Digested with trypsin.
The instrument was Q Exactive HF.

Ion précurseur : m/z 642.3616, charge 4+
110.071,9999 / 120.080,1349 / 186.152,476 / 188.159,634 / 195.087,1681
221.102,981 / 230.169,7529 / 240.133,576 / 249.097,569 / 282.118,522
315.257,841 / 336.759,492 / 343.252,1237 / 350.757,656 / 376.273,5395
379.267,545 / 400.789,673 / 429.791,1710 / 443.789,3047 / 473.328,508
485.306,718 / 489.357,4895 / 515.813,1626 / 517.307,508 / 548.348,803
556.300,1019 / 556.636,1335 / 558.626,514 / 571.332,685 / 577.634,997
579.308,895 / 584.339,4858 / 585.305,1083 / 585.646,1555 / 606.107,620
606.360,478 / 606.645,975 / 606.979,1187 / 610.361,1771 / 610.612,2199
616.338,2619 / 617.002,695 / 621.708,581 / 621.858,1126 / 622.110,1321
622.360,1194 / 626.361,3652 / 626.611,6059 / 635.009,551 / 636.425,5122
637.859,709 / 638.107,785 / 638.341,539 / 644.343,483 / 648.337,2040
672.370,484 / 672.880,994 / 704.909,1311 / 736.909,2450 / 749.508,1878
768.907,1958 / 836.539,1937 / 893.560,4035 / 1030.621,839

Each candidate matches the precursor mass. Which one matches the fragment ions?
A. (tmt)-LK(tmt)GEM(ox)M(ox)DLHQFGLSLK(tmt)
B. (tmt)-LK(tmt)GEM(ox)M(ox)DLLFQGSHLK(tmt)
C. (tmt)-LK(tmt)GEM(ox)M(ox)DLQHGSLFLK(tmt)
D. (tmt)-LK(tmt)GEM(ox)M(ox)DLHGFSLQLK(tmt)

Result: C, (tmt)-LK(tmt)GEM(ox)M(ox)DLQHGSLFLK(tmt).

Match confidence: confident, 99%
Marked peaks: [(376.273, "y1"), (489.357, "y2"), (636.425, "y3"), (749.508, "y4"), (836.539, "y5"), (893.560, "y6"), (1030.621, "y7"), (515.813, "y7 2+"), (343.252, "b1"), (350.757, "b2 2+"), (379.267, "b3 2+"), (443.789, "b4 2+"), (517.307, "b5 2+"), (648.337, "b7 2+"), (768.907, "b9 2+"), (558.626, "b10 3+"), (577.634, "b11 3+"), (606.645, "b12 3+"), (644.343, "b13 3+"), (571.332, "y8-NH3 2+"), (315.257, "a1"), (626.361, "precursor-CH4SO 4+"), (637.859, "precursor-H2O 4+"), (638.107, "precursor-NH3 4+"), (195.087, "internal HG"), (282.118, "internal HGS"), (110.071, "imm H"), (120.080, "imm F"), (230.169, "tag ion"), (606.979, "b12 3+ iso1"), (626.611, "precursor-CH4SO 4+ iso1")]